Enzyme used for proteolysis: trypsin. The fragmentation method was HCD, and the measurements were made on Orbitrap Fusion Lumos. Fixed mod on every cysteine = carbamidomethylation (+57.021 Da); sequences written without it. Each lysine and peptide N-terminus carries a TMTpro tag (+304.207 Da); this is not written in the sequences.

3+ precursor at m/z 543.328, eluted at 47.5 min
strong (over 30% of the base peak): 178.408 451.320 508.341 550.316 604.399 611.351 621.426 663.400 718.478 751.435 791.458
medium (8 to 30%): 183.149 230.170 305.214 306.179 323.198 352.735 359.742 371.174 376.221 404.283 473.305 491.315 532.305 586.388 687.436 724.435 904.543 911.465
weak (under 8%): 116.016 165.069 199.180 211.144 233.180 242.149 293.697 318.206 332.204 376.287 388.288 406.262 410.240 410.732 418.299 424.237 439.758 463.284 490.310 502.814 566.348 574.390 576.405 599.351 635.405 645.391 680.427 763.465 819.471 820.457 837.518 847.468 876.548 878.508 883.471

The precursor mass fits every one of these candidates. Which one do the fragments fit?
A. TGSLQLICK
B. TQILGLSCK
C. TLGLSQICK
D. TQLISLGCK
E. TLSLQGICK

Candidate A, TGSLQLICK.

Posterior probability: 99%
Ions assigned:
- 451.320: y1
- 611.351: y2
- 306.179: y2++
- 724.435: y3
- 837.518: y4
- 406.262: b1
- 463.284: b2
- 550.316: b3
- 663.400: b4
- 791.458: b5
- 904.543: b6
- 532.305: b3-H2O
- 645.391: b4-H2O
- 635.405: a4
- 763.465: a5
- 876.548: a6
- 305.214: whole tag